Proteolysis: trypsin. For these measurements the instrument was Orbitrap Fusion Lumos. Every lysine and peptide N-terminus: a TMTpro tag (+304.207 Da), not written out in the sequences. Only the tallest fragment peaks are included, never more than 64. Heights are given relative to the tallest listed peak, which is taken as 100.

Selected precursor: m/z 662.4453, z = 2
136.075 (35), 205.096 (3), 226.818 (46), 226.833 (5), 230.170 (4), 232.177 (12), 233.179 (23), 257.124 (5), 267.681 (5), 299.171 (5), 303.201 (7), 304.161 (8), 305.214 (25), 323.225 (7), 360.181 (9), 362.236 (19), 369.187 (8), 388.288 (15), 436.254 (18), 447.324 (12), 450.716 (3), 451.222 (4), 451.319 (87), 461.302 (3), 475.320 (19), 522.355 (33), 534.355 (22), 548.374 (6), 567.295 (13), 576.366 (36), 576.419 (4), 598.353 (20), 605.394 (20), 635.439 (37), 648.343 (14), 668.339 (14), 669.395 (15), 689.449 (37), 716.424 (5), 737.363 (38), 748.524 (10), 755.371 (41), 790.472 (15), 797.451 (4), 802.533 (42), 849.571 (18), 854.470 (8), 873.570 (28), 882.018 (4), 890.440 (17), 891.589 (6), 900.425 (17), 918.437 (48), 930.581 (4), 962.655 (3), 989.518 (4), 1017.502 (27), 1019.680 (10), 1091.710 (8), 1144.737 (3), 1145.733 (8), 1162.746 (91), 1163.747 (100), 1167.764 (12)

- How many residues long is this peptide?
  Length: 7 residues.

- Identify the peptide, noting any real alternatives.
  GITILAK (fairly high, 85%) / GLTLLAK (very low, 10%)

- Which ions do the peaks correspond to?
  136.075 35 none
205.096 3 none
226.818 46 none
226.833 5 none
230.170 4 none
232.177 12 none
233.179 23 none
257.124 5 none
267.681 5 none
299.171 5 none
303.201 7 none
304.161 8 none
305.214 25 cleaved tag
323.225 7 none
360.181 9 none
362.236 19 b1
369.187 8 none
388.288 15 none
436.254 18 none
447.324 12 a2
450.716 3 none
451.222 4 none
451.319 87 y1
461.302 3 none
475.320 19 b2
522.355 33 y2
534.355 22 none
548.374 6 a3
567.295 13 none
576.366 36 b3
576.419 4 none
598.353 20 none
605.394 20 none
635.439 37 y3
648.343 14 none
668.339 14 none
669.395 15 none
689.449 37 b4
716.424 5 none
737.363 38 none
748.524 10 y4
755.371 41 none
790.472 15 none
797.451 4 none
802.533 42 b5
849.571 18 y5
854.470 8 none
873.570 28 b6
882.018 4 none
890.440 17 none
891.589 6 none
900.425 17 none
918.437 48 none
930.581 4 none
962.655 3 y6
989.518 4 none
1017.502 27 none
1019.680 10 none
1091.710 8 none
1144.737 3 none
1145.733 8 none
1162.746 91 none
1163.747 100 none
1167.764 12 none

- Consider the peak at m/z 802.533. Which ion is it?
  That peak, m/z 802.533, is b5: the first 5 residues (GITIL), charge 1+.